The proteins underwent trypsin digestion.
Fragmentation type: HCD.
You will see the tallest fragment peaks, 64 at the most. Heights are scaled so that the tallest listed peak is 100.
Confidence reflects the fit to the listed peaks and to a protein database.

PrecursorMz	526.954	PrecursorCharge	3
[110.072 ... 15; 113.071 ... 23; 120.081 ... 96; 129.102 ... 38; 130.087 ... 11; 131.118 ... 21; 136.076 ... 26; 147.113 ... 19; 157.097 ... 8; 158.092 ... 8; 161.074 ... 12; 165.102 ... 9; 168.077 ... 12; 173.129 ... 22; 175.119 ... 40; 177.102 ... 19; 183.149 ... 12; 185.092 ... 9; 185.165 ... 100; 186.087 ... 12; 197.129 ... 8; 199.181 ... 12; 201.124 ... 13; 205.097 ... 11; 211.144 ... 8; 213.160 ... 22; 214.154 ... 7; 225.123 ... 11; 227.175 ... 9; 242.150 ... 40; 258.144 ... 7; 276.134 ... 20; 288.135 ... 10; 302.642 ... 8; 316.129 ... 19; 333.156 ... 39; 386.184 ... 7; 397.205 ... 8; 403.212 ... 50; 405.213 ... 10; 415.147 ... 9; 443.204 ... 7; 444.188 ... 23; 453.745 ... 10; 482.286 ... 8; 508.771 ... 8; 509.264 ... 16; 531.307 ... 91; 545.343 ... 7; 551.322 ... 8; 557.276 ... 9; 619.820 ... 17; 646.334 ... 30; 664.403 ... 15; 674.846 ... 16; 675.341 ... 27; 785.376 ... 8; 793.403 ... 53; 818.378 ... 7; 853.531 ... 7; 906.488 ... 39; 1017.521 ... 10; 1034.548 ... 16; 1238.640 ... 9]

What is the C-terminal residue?
Residue: arginine (R).

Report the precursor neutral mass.
1577.840 Da, i.e. (m/z − 1.00728) × 3.

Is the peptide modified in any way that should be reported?
Modifications to report: none.

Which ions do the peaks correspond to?
mz,ion
175.119,y1
403.212,y3
531.307,y4
646.334,y5
793.403,y6
397.205,y6^2+
906.488,y7
453.745,y7^2+
1034.548,y8
1238.640,y10
619.820,y10^2+
213.160,b2
158.092,y1-NH3
386.184,y3-NH3
1017.521,y8-NH3
508.771,y8-H2O^2+
509.264,y8-NH3^2+
674.846,y11-H2O^2+
675.341,y11-NH3^2+
185.165,a2
177.102,internal GF-CO
186.087,internal QG
205.097,internal GF
214.154,internal LQ-CO
242.150,internal LQ
276.134,internal FQ
333.156,internal QGF
120.081,imm F

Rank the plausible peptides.
VLQGFQLFDKPMR (firm)